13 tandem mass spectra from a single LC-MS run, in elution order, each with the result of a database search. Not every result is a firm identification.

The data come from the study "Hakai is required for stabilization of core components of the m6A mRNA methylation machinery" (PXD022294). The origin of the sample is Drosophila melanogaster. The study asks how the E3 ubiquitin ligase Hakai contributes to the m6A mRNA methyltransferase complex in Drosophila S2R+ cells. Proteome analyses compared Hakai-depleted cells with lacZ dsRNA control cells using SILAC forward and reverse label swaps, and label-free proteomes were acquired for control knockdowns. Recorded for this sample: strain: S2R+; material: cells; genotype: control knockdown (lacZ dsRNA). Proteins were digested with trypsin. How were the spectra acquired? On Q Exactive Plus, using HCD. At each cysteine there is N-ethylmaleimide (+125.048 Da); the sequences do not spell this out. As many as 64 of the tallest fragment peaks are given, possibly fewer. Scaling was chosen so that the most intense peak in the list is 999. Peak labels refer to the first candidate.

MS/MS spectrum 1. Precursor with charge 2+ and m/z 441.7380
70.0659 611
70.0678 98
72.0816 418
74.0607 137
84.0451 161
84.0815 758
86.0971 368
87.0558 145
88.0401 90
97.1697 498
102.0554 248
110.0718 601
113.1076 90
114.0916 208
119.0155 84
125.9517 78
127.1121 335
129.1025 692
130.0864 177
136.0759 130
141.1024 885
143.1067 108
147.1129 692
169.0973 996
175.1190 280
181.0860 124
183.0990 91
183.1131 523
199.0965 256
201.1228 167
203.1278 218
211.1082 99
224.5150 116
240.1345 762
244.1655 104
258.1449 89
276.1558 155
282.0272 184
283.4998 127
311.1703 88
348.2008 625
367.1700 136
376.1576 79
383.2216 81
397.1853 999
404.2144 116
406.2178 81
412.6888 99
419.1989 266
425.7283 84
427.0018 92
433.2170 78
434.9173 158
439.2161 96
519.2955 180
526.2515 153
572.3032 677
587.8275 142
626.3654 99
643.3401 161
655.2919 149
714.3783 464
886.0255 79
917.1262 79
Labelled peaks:
- 169.0973: b2
- 141.1024: a2
- 240.1345: b3
- 84.0815: immonium K-NH3
- 129.1025: y1-H2O
- 147.1129: y1
- 572.3032: y6
- 70.0659: immonium P
- 714.3783: y8
- 102.0554: immonium E
- 130.0864: y1-NH3
- 643.3401: y7
- 84.0451: immonium E-H2O
- 276.1558: y2
- 404.2144: y4
- 258.1449: y2-H2O
- 311.1703: b4
Rank 1: (+26.02)-AAAAPAAGEK
Confidence in the match: strong, 85%
Theoretical neutral mass: 881.4607 Da | Precursor mass error: +0.9 ppm | Backbone bonds with an ion: 6 of 9 | Precursor neutral mass: 881.461 Da

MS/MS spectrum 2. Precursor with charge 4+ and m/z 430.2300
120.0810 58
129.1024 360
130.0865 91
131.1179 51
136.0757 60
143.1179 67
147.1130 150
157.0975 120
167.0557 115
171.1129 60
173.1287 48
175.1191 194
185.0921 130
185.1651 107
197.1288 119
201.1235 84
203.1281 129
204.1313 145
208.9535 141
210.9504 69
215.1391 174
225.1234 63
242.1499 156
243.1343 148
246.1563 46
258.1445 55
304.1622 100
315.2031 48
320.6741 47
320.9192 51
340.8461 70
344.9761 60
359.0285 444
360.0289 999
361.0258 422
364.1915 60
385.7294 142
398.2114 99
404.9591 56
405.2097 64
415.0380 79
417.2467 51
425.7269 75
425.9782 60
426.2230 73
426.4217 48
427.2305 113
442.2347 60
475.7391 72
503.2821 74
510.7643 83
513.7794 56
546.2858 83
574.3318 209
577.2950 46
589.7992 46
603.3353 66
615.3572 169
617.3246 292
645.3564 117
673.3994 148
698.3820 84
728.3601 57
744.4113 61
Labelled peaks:
- 129.1024: y1-H2O
- 147.1130: y1
- 427.2305: b3
- 130.0865: y1-NH3
- 698.3820: b6
- 546.2858: y9^2+
- 510.7643: y8^2+
- 425.7269: parent-H2O^4+
- 503.2821: y4
- 475.7391: b8^2+
- 340.8461: y8^3+
- 425.9782: parent-H2O^4+ 13C
- 442.2347: y7^2+
- 258.1445: y2-NH3
- 320.6741: y5^2+
- 589.7992: y10^2+
Rank 1: (+42.01)-LRDLSAHDKHDIQK
Confidence in the match: very weak, 30%
Precursor neutral mass: 1716.891 Da

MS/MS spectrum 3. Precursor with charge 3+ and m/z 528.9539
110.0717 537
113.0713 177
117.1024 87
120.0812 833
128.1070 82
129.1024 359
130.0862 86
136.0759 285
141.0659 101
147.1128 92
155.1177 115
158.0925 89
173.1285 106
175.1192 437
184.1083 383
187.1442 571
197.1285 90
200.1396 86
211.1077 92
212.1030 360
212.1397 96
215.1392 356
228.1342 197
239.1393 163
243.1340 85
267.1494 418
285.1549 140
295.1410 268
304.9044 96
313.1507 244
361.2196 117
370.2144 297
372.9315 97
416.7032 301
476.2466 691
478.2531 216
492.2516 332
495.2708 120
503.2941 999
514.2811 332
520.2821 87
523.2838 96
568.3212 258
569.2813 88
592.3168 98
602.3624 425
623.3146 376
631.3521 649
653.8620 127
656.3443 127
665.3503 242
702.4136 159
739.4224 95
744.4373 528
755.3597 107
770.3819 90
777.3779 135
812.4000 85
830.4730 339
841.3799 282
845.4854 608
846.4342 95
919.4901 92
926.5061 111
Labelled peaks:
- 503.2941: y5
- 110.0717: immonium H
- 175.1192: y1
- 602.3624: y6
- 492.2516: b8^2+
- 370.2144: y7^2+
- 136.0759: immonium Y
- 665.3503: y12^2+
- 228.1342: int. VGA
- 239.1393: b2-NH3
- 656.3443: b12^2+
- 592.3168: y11-NH3^2+
- 523.2838: parent-NH3^3+
- 846.4342: b7
- 739.4224: y7
- 158.0925: y1-NH3
Rank 1: (+26.02)-TKEQLGYHVGATVR
Confidence in the match: very weak, 35%
Precursor neutral mass: 1583.840 Da

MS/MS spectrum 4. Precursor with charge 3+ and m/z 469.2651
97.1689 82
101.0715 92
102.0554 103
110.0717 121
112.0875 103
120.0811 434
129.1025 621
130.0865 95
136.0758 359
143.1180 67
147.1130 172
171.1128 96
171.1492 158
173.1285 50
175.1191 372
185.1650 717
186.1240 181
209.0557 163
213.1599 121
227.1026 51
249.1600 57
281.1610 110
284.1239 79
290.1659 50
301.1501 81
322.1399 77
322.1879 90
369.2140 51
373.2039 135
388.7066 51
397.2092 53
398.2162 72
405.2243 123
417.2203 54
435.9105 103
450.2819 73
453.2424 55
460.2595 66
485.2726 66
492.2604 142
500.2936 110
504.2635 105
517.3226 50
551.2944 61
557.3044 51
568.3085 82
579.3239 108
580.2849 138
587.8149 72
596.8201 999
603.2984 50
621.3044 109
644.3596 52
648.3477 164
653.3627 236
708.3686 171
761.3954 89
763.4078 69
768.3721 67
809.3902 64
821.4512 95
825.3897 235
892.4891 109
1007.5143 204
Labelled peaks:
- 596.8201: y10^2+
- 185.1650: a2
- 120.0811: immonium F
- 175.1191: y1
- 653.3627: y11^2+
- 1007.5143: y8
- 186.1240: int. GK
- 708.3686: y5
- 405.2243: b8-NH3^2+
- 213.1599: b2
- 281.1610: y4-H2O^2+
- 892.4891: y7
- 579.3239: y4
- 504.2635: y8^2+
- 435.9105: y11^3+
- 102.0554: immonium E
- 112.0875: immonium R-NH3
- 171.1128: int. IG
- 821.4512: y6
- 322.1879: y2
- 568.3085: y9^2+
- 301.1501: int. GKD
- 450.2819: y3
- 587.8149: y10-H2O^2+
- 398.2162: y10^3+
- 143.1180: int. IG-CO
- 644.3596: y11-H2O^2+
- 290.1659: y4^2+
Rank 1: VIGKDALEEKFR picked at isotope +1
Confidence in the match: very strong, 99%
Elemental formula: C63H105N17O19 | Theoretical neutral mass: 1403.7773 Da | Backbone bonds with an ion: 11 of 11 | Precursor neutral mass: 1404.773 Da (M+1 peak)

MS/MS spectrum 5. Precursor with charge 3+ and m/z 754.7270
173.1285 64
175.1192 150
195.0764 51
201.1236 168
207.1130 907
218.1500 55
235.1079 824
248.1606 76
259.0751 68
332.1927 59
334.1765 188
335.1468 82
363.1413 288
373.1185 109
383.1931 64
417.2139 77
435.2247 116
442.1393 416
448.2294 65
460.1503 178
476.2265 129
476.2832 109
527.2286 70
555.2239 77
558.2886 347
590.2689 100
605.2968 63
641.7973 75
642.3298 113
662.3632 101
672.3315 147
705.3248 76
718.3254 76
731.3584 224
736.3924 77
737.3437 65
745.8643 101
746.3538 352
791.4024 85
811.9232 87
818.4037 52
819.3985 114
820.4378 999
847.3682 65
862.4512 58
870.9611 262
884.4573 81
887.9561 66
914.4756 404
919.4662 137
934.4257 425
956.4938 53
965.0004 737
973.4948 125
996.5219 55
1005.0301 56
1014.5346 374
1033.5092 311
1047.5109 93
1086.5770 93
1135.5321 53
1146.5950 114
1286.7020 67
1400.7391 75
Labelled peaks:
- 820.4378: y15^2+
- 207.1130: a2
- 235.1079: b2
- 965.0004: y18^2+
- 914.4756: y17^2+
- 1014.5346: y19^2+
- 870.9611: y16^2+
- 731.3584: y6
- 334.1765: b3
- 201.1236: int. VT
- 973.4948: y8
- 435.2247: b4
- 1086.5770: y9
- 811.9232: y15-NH3^2+
- 417.2139: b4-H2O
- 736.3924: y13^2+
- 248.1606: y2
- 1400.7391: y12
- 1286.7020: y11
- 173.1285: int. VT-CO
- 605.2968: b6-H2O
- 862.4512: y16-NH3^2+
- 956.4938: y18-NH3^2+
Rank 1: SFVTSTPAANSLINKPQ(+0.98)EQTK
Confidence in the match: weak, 50%
Lower-ranked matches: SFVTSTPAANSLINKPQEQ(+0.98)TK, weak, 45%
Too few site-determining ions to place the modification firmly.
Precursor neutral mass: 2261.159 Da

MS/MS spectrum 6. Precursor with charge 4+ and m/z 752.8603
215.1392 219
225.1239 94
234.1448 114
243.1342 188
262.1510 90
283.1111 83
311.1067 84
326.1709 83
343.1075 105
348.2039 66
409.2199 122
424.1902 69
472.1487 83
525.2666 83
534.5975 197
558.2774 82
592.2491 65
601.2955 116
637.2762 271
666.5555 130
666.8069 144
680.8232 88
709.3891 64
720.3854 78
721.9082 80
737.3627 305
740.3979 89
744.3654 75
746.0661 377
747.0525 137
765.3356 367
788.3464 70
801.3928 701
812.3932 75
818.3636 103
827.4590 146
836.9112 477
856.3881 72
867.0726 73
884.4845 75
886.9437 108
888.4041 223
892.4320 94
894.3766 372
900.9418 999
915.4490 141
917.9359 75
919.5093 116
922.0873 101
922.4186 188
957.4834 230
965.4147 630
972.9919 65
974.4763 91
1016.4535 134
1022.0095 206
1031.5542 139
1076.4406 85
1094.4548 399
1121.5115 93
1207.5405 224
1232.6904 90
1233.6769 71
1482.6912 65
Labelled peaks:
- 900.9418: b16^2+
- 801.3928: b14^2+
- 965.4147: y7
- 836.9112: b15^2+
- 1094.4548: y8
- 894.3766: y6
- 765.3356: y5
- 737.3627: b13^2+
- 637.2762: y4
- 957.4834: b17^2+
- 1207.5405: y9
- 215.1392: int. EL-CO
- 1022.0095: b18^2+
- 534.5975: b14^3+
- 243.1342: int. EL
- 409.2199: y3
- 225.1239: int. EL-H2O
- 892.4320: b16-NH3^2+
- 262.1510: y2
- 680.8232: b12^2+
- 1076.4406: y8-H2O
- 558.2774: b15^3+
- 867.0726: b22^3+
- 592.2491: b5
Rank 1: STHHEALANNRELQAQLEAEQCFSR picked at isotope +1
Confidence in the match: very strong, 99%
Elemental formula: C125H195N41O44S | Theoretical neutral mass: 3006.4002 Da | Backbone bonds with an ion: 13 of 24 | Precursor neutral mass: 3007.412 Da (M+1 peak)

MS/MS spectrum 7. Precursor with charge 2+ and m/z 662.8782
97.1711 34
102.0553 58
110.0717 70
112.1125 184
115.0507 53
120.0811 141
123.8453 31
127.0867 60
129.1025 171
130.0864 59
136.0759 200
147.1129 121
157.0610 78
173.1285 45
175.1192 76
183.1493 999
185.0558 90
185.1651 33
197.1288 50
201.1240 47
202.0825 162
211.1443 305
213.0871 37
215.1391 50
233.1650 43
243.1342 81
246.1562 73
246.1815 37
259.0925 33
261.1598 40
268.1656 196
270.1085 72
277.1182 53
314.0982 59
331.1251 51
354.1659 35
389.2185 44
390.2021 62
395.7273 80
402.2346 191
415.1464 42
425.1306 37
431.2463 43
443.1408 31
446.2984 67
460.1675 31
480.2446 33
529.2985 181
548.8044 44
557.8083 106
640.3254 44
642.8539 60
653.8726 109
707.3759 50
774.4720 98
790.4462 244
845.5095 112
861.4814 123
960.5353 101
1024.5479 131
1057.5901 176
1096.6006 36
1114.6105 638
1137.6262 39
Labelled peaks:
- 183.1493: a2
- 1114.6105: y11
- 211.1443: b2
- 268.1656: b3
- 529.2985: y10^2+
- 1057.5901: y10
- 129.1025: y1-H2O
- 147.1129: y1
- 845.5095: y8
- 653.8726: parent-H2O^2+
- 557.8083: y11^2+
- 960.5353: y9
- 774.4720: y7
- 270.1085: int. GPD
- 446.2984: y4
- 130.0864: y1-NH3
- 201.1240: int. LS
- 173.1285: int. LS-CO
- 548.8044: y11-H2O^2+
- 246.1815: y2
- 213.0871: int. PD
- 1096.6006: y11-H2O
- 480.2446: b5
Rank 1: (+26.02)-ALGPDATNLSLVK
Confidence in the match: moderate, 70%
Precursor neutral mass: 1323.742 Da

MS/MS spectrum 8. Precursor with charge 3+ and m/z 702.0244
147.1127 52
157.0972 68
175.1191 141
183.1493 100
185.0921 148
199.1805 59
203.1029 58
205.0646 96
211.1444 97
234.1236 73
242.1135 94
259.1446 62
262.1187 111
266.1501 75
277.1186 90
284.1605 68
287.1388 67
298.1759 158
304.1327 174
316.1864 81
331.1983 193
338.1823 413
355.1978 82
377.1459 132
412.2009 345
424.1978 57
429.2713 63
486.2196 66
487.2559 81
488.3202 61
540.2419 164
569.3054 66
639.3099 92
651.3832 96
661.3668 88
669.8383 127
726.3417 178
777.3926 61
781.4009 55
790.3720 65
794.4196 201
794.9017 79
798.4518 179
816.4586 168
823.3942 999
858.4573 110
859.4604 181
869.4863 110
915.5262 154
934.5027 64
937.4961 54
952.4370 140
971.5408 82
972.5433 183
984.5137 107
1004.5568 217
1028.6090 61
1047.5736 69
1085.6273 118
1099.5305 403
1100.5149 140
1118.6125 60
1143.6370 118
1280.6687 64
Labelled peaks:
- 823.3942: y7
- 338.1823: y2
- 412.2009: y7^2+
- 1004.5568: b8
- 794.4196: b6
- 726.3417: y6
- 540.2419: y4
- 175.1191: y1
- 952.4370: y8
- 211.1444: b2-NH3
- 639.3099: y5
- 487.2559: int. PIFE
- 266.1501: int. PSV-H2O
- 284.1605: int. PSV
- 486.2196: int. PSVSD
- 1280.6687: b10
- 777.3926: b6-NH3
Rank 1: VKQYQFPIFEPSVSDYR picked at isotope +1
Confidence in the match: very strong, 99%
Elemental formula: C99H143N23O28 | Theoretical neutral mass: 2102.0473 Da | Backbone bonds with an ion: 9 of 16 | Precursor neutral mass: 2103.051 Da (M+1 peak)

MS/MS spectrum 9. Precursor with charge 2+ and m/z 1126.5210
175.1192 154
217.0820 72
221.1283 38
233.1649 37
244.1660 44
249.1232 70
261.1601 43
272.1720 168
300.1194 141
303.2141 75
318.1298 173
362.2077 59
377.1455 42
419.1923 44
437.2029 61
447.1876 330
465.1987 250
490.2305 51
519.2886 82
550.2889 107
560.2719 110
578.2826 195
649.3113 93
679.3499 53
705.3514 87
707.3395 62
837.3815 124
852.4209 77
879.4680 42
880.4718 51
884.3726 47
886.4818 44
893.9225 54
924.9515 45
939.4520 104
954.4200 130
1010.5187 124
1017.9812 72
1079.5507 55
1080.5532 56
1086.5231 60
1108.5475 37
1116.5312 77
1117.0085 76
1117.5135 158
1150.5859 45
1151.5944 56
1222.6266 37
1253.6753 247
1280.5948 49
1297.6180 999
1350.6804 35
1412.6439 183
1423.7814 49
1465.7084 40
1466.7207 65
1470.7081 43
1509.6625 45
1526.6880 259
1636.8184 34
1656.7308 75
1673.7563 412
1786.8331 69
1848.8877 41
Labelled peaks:
- 1297.6180: y11
- 1673.7563: y14
- 447.1876: b4-H2O
- 1526.6880: y13
- 465.1987: b4
- 578.2826: b5
- 1412.6439: y12
- 318.1298: b3
- 1117.5135: parent-NH3^2+
- 175.1192: y1
- 300.1194: b3-H2O
- 954.4200: b8
- 837.3815: y14^2+
- 560.2719: b5-H2O
- 550.2889: a5
- 939.4520: y8
- 649.3113: y11^2+
- 705.3514: y6
- 519.2886: y4
- 852.4209: y7
- 1117.0085: parent-H2O^2+
- 303.2141: y2
- 1656.7308: y14-NH3
- 217.0820: b2
- 1017.9812: y17^2+
- 249.1232: int. TF
- 1786.8331: y15
- 707.3395: b6-H2O
- 437.2029: a4
- 1086.5231: y9
- 362.2077: int. TFI
- 893.9225: y15^2+
- 490.2305: int. IFND
- 1280.5948: y11-NH3
- 1509.6625: y13-NH3
- 261.1601: int. FI
- 377.1455: int. FND
- 221.1283: int. TF-CO
- 233.1649: int. FI-CO
Rank 1: SETFIFNDPNFSFGESEKR picked at isotope +1
Confidence in the match: very strong, 99%
Elemental formula: C101H143N25O34 | Theoretical neutral mass: 2250.0229 Da | Backbone bonds with an ion: 14 of 18 | Precursor neutral mass: 2251.027 Da (M+1 peak)

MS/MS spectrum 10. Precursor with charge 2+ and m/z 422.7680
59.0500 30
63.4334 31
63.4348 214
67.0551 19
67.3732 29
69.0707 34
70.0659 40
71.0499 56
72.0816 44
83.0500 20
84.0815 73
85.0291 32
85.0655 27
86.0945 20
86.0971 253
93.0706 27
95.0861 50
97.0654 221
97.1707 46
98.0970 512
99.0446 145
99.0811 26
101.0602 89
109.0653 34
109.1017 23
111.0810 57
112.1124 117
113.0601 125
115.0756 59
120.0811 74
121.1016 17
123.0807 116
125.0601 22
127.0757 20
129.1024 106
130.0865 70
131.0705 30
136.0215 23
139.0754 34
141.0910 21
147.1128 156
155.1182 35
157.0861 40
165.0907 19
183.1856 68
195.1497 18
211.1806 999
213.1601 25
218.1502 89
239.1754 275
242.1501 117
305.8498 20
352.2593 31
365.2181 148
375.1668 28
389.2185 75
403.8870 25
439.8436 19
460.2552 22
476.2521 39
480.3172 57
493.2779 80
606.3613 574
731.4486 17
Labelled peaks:
- 211.1806: a2
- 606.3613: y5
- 239.1754: b2
- 86.0971: immonium L/I
- 147.1128: y1
- 365.2181: y3
- 242.1501: int. LQ
- 112.1124: a1
- 129.1024: y1-H2O
- 218.1502: y2
- 493.2779: y4
- 389.2185: int. LQF
- 120.0811: immonium F
- 84.0815: immonium K-NH3
- 130.0865: y1-NH3
- 480.3172: b4
- 72.0816: immonium V
- 476.2521: y4-NH3
- 352.2593: b3
- 213.1601: int. VL
- 460.2552: int. LQFA
Rank 1: (+26.02)-LVLQFAK
Confidence in the match: moderate, 70%
Precursor neutral mass: 843.521 Da

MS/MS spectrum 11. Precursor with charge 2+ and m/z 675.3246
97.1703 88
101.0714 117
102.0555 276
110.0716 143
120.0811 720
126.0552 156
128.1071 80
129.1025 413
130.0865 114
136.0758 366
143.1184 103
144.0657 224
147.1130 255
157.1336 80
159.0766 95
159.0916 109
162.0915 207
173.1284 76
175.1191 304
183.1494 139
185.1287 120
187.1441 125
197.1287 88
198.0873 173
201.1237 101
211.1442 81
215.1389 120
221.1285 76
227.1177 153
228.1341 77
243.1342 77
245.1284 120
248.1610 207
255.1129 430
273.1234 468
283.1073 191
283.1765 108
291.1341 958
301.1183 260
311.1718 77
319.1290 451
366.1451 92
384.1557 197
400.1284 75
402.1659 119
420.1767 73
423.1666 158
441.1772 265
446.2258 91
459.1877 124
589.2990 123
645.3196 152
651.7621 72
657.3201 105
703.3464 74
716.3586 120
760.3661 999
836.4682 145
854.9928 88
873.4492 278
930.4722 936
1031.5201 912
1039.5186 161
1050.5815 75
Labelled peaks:
- 760.3661: y6
- 291.1341: a2
- 930.4722: y8
- 1031.5201: y9
- 120.0811: immonium F
- 319.1290: b2
- 129.1025: y1-H2O
- 873.4492: y7
- 102.0555: immonium E
- 301.1183: b2-H2O
- 147.1130: y1
- 144.0657: a1
- 248.1610: y2
- 187.1441: int. LT-CO
- 459.1877: b4-H2O
- 589.2990: y4
- 215.1389: int. LT
- 402.1659: b3-H2O
- 130.0865: y1-NH3
- 159.0766: int. TG
- 197.1287: int. LT-H2O
- 228.1341: int. GLG
- 400.1284: int. GNC
- 703.3464: y5
- 420.1767: b3
Rank 1: (+42.01)-EFTGLGNCLTK
Confidence in the match: moderate, 80%
Precursor neutral mass: 1348.635 Da

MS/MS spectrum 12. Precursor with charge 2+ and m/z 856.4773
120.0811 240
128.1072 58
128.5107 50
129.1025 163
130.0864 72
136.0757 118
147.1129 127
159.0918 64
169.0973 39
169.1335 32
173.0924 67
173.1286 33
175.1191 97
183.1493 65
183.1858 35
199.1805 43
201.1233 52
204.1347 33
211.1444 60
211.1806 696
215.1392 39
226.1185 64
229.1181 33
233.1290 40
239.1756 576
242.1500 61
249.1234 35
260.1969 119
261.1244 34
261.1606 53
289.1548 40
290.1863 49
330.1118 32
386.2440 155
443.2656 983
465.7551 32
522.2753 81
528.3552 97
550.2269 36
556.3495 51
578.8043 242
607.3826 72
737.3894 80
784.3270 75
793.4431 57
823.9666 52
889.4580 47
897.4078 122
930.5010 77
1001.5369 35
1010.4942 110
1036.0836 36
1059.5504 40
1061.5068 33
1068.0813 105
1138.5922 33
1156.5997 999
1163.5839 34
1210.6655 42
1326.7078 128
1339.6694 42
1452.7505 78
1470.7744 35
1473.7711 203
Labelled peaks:
- 1156.5997: y10
- 443.2656: b4
- 211.1806: a2
- 239.1756: b2
- 578.8043: y10^2+
- 120.0811: immonium F
- 1473.7711: y13
- 129.1025: y1-H2O
- 386.2440: b3
- 1326.7078: y12
- 147.1129: y1
- 260.1969: y2
- 528.3552: a5
- 737.3894: y13^2+
- 1452.7505: b13
- 930.5010: y8
- 130.0864: y1-NH3
- 607.3826: y5
- 183.1493: int. IP-CO
- 211.1444: int. IP
- 793.4431: y7
- 261.1606: int. LF
- 556.3495: b5
- 1339.6694: b12
- 1059.5504: y9
- 550.2269: int. PEHAD
- 1138.5922: y10-H2O
- 465.7551: y8^2+
Rank 1: (+26.02)-VLFGIPEHADSFILK
Confidence in the match: strong, 85%
Theoretical neutral mass: 1710.9345 Da | Precursor mass error: +3.2 ppm | Backbone bonds with an ion: 11 of 14 | Precursor neutral mass: 1710.940 Da

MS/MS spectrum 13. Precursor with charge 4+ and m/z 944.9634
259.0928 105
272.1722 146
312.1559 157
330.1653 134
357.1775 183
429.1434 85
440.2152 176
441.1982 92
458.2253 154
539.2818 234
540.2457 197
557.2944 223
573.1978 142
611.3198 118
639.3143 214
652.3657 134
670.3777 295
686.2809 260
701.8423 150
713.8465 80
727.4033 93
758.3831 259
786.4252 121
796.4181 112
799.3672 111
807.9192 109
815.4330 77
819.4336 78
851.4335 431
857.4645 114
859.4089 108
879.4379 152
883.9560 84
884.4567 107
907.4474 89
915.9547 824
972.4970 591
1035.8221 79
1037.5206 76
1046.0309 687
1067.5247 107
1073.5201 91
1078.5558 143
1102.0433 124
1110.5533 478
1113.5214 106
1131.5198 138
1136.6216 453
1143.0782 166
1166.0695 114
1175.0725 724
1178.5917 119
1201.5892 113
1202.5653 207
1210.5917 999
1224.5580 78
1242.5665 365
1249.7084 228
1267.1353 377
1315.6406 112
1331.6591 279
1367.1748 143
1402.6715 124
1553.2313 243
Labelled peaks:
- 1210.5917: y21^2+
- 915.9547: y16^2+
- 1175.0725: y20^2+
- 1046.0309: y18^2+
- 972.4970: y17^2+
- 1110.5533: y19^2+
- 851.4335: y15^2+
- 1267.1353: y22^2+
- 1242.5665: b11
- 670.3777: b6
- 1331.6591: y23^2+
- 758.3831: y13^2+
- 1553.2313: y27^2+
- 539.2818: b5-H2O
- 557.2944: b5
- 1202.5653: y10
- 357.1775: b3
- 1143.0782: y20-CH4SO^2+
- 312.1559: int. ETV-H2O
- 458.2253: b4
- 879.4379: y7
- 701.8423: y12^2+
- 1367.1748: y24^2+
- 1078.5558: y19-CH4SO^2+
- 1131.5198: y9
- 330.1653: int. ETV
- 652.3657: b6-H2O
- 1402.6715: y12
- 1102.0433: y19-NH3^2+
- 1178.5917: y21-CH4SO^2+
- 1166.0695: y20-H2O^2+
- 1201.5892: y21-H2O^2+
- 1315.6406: y11
- 796.4181: b8-H2O
- 807.9192: y14^2+
- 884.4567: y16-CH4SO^2+ 13C
- 1067.5247: y9-CH4SO
- 1113.5214: b10
- 259.0928: int. EE
- 727.4033: b7
- 441.1982: b4-NH3
- 1073.5201: y28^3+
- 907.4474: y16-NH3^2+
- 429.1434: int. CAE
- 883.9560: y16-CH4SO^2+
- 1035.8221: y27^3+
- 1224.5580: b11-H2O
- 819.4336: y15-CH4SO^2+
- 815.4330: y7-CH4SO
- 1037.5206: y18-NH3^2+
Rank 1: VQETVLGSCAELAEEFLESVLSLAHDSNM(+15.99)EVRK picked at isotope +2
Confidence in the match: very strong, 98%
Elemental formula: C161H260N42O58S2 | Theoretical neutral mass: 3773.8128 Da | Backbone bonds with an ion: 22 of 32 | Precursor neutral mass: 3775.824 Da (M+2 peak)